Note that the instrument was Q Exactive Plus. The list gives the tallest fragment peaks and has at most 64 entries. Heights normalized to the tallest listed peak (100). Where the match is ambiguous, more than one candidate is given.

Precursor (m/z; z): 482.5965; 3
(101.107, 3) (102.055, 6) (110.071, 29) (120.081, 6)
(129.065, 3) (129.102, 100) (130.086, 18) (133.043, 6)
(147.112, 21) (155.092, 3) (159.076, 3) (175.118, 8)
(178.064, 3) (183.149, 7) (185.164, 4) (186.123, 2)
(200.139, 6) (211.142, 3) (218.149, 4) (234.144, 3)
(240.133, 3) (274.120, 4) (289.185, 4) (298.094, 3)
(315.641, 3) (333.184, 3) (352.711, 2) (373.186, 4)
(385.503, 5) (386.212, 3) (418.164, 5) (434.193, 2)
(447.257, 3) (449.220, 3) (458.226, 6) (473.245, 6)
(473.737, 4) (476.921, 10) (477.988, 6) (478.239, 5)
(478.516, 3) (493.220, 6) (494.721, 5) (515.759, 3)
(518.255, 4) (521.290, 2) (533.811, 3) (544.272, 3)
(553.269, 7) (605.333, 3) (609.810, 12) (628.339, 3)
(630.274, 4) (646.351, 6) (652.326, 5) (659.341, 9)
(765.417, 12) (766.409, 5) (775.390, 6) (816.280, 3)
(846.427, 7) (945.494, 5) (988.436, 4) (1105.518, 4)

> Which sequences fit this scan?
1) KVLC[+57.0215]VAEKNDAAK (very strong)

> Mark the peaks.
y1-H2O+	129.10
y1+	147.11
y1-NH3+	130.09
y11++	609.81
prec-NH3+++	476.92
y12++	659.34
y10++	553.27
y8+	846.43
Imm-E	102.06
y9++	473.25
y2-H2O+	200.14
Imm-C(cam)	133.04
y7+	775.39
y6+	646.35
y9+	945.49
y3+	289.19
y5+	518.26
int(VLC[+57.0215])	373.19
y10+	1105.52
y2+	218.15
b2-NH3+	211.14
y6-H2O+	628.34
a1+	101.11